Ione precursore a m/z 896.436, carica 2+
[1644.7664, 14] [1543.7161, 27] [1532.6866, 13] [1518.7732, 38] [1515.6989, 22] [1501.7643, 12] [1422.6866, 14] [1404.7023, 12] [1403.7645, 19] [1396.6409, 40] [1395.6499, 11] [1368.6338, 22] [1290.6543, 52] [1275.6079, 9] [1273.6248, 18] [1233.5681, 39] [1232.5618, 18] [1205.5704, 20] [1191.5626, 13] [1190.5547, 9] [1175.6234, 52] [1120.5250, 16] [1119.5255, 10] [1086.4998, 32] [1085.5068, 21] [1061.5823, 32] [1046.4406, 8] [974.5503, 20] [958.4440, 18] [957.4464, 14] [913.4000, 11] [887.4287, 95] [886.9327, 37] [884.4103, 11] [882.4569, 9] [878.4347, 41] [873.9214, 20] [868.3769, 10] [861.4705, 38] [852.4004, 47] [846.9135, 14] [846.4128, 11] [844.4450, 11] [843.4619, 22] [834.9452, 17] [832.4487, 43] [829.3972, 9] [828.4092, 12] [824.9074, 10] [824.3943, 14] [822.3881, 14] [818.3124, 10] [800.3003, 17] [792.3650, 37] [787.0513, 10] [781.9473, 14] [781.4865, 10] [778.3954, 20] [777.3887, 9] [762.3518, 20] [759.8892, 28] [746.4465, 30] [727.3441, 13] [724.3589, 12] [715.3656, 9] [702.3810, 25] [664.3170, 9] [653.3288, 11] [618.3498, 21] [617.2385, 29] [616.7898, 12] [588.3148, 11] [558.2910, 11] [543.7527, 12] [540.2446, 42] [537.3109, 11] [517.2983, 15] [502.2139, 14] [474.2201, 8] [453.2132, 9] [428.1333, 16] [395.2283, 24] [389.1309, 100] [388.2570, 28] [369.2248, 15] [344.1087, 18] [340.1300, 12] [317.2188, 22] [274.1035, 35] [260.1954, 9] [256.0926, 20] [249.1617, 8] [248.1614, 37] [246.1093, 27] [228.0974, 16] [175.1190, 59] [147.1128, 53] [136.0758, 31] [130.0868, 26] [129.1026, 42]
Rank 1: [Carbamidomethyl]-SEDLDNSIDKTEAGIK
Certainty: likely, 65%
Other candidates: SE[Carbamidomethyl]DLDNSIDKTEAGIK (long shot, 20%)
The peaks do not settle the modification site.
Protein: Structural maintenance of chromosomes protein 3 (SMC3, Q9UQE7) | Protein's organism: Homo sapiens
Labelled peaks (first sequence):
* 129.1026 = y1-H2O
* 130.0868 = y1-NH3
* 147.1128 = y1
* 246.1093 = a2
* 256.0926 = b2-H2O
* 260.1954 = y2
* 274.1035 = b2
* 317.2188 = y3
* 388.2570 = y4
* 389.1309 = b3
* 474.2201 = a4
* 502.2139 = b4
* 517.2983 = y5
* 588.3148 = y11²⁺
* 617.2385 = b5
* 618.3498 = y6
* 702.3810 = y13²⁺
* 746.4465 = y7
* 759.8892 = y14²⁺
* 800.3003 = b7-H2O
* 818.3124 = b7
* 824.3943 = y15²⁺
* 843.4619 = y8-H2O
* 844.4450 = y8-NH3
* 861.4705 = y8
* 887.4287 = p-H2O²⁺
* 913.4000 = b8-H2O
* 974.5503 = y9
* 1046.4406 = b9
* 1061.5823 = y10
* 1175.6234 = y11
* 1273.6248 = y12-NH3
* 1290.6543 = y12
* 1403.7645 = y13
* 1501.7643 = y14-NH3
* 1518.7732 = y14
* 1532.6866 = b14

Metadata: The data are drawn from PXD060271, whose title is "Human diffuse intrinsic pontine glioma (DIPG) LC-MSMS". Sample from Homo sapiens. Cleavage enzyme: trypsin. Which instrument and fragmentation? Q Exactive HF and HCD.